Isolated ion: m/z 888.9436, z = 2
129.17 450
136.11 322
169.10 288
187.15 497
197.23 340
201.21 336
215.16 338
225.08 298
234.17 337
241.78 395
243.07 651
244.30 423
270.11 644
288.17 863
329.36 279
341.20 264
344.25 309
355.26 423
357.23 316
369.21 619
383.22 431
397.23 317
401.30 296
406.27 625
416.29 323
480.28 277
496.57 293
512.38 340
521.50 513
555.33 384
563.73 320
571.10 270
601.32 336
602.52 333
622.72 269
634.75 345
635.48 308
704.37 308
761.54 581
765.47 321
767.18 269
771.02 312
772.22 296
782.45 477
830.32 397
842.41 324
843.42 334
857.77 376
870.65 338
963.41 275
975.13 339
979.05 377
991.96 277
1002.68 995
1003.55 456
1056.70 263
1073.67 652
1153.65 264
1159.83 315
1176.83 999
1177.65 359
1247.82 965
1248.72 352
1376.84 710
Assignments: 234.17 [y2 +SK], 406.27 [y4 +TA], 761.54 [y7 +QNL], 1002.68 [y10 +GAL], 1073.67 [y11 +A], 1176.83 [y12 +C], 1247.82 [y13 +A], 1376.84 [y14 +E], 187.15 [b2 +DA], 288.17 [b3 +T], 401.30 [b4 +L], 601.32 [b6 +EA], 704.37 [b7 +C], 129.17 [y1-H2O], 1056.70 [y11-NH3], 169.10 [b2-H2O], 512.38 [b5-H2O], 1003.55 [y10 M+1], 1177.65 [y12 M+1], 1248.72 [y13 M+1]
Peptide candidates:
  DATLEACAGALQNLTASK (0.99)
Modifications: none | Chemical formula: C73H125N21O28S | Calculated mass: 1775.8724 Da | Error: +0.2 ppm | Backbone bonds with an ion: 10 of 17 | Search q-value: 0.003 | Protein: Plakophilin-1 (PKP1, Q13835) | Organism: Homo sapiens | Precursor neutral mass: 1775.873 Da | Residues whose order the peaks leave open: D1-A2, G9-L11, Q12-L14, T15-A16, S17-K18

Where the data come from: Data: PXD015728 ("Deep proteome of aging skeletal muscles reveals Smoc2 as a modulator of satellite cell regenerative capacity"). This sample is of Homo sapiens origin. The sample was digested using trypsin. Acquisition was done on Orbitrap Fusion Lumos. MS2 resolution: low (0.5 m/z tolerance).